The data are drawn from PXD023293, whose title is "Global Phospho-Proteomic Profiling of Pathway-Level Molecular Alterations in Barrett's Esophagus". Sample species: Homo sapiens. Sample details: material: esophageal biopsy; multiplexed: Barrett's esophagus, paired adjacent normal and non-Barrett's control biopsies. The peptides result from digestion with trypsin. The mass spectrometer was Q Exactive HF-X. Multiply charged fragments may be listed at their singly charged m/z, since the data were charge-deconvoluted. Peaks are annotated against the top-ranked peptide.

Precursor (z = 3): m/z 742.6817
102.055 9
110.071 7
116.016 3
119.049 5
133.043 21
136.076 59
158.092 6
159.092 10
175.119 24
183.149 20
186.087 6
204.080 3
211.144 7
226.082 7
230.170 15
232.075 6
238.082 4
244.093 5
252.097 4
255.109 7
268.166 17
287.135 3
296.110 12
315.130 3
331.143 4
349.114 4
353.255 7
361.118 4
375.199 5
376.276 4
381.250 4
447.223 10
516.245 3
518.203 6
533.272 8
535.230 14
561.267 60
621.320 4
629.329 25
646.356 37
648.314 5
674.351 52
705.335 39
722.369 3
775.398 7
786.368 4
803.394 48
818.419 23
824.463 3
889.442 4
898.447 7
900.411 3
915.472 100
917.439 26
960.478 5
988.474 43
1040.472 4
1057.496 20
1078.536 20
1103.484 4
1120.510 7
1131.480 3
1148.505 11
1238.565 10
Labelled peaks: 175.119 y_1; 375.199 y_3; 535.230 y_4; 648.314 y_5; 705.335 y_6; 818.419 y_7; 915.472 y_8; 1078.536 y_9; 1238.565 y_10; 447.223 b_2; 561.267 b_3; 674.351 b_4; 803.394 b_5; 917.439 b_6; 988.474 b_7; 1148.505 b_8; 158.092 y_1-NH3; 287.135 y_2-NH3; 518.203 y_4-NH3; 898.447 y_8-NH3; 786.368 b_5-NH3; 900.411 b_6-NH3; 1131.480 b_8-NH3; 533.272 a_3; 646.356 a_4; 775.398 a_5; 889.442 a_6; 960.478 a_7; 1120.510 a_8; 183.149 internal-PL-CO; 186.087 internal-NA; 204.080 internal-AC(+57.02)-CO; 211.144 internal-PL; 226.082 internal-EN-H2O; 232.075 internal-AC(+57.02); 244.093 internal-EN; 268.166 internal-PLG; 315.130 internal-ENA; 331.143 internal-GIC(+57.02); 361.118 internal-C(+57.02)AE; 381.250 internal-PLGI; 102.055 imm E; 133.043 imm C(cam); 136.076 imm Y; 230.170 cleaved tag
ID: (+229.16)-GC(+57.02)NIENAC(+57.02)YPLGIC(+57.02)AER
Chance of being right: 99%
Chemical formula: C89[13C]4H149N26[15N]O30S3
Calculated mass: 2225.0230 Da
Explained intensity: 85%
Bond coverage: 14 of 16
Source protein: Cytidine deaminase (CDA, P32320)
Stretches of unproven order: G1-C2, A15-E16